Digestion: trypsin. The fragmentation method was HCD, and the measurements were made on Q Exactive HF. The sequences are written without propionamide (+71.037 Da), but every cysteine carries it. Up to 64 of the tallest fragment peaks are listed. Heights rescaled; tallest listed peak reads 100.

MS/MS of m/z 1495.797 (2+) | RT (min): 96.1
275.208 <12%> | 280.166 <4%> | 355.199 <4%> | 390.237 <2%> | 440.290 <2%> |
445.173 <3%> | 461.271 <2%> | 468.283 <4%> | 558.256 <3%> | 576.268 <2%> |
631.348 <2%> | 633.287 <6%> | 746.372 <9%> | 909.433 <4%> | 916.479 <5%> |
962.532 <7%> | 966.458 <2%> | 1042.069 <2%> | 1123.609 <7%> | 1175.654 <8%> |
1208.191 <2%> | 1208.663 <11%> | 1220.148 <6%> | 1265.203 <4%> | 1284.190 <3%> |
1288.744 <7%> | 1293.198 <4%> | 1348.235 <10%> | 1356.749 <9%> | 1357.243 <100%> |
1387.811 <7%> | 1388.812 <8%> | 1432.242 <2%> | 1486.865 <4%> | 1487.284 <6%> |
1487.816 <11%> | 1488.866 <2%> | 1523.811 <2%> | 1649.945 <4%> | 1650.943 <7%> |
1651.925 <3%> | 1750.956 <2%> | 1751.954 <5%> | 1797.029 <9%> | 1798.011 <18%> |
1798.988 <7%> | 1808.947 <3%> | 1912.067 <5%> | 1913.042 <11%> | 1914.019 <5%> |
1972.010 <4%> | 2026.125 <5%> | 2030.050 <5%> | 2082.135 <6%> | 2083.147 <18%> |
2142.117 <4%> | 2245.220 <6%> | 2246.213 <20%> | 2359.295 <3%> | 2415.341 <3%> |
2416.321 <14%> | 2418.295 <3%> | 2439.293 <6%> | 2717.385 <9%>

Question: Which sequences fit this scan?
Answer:
#1 YDPSIGIYGLDFYVVLGRPGFSIADKK [99%]

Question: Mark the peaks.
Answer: 275.208 [y2], 355.199 [int. PSIG], 390.237 [y3], 445.173 [b4-18], 461.271 [y4], 468.283 [int. PSIGI], 558.256 [b5-18], 576.268 [b5], 631.348 [int. PSIGIY], 633.287 [b6], 746.372 [b7], 909.433 [b8], 962.532 [y9], 966.458 [b9], 1175.654 [y11], 1288.744 [y12], 1348.235 [y25-17^2], 1356.749 [y25^2], 1387.811 [y13], 1388.812 [y13 M+1], 1486.865 [y14], 1487.284 [parent-17^2], 1649.945 [y15], 1650.943 [y15 M+1], 1797.029 [y16], 1912.067 [y17], 2082.135 [y19], 2245.220 [y20], 2415.341 [y22]

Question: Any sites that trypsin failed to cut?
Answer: Yes, 1; the enzyme did not cut after K26.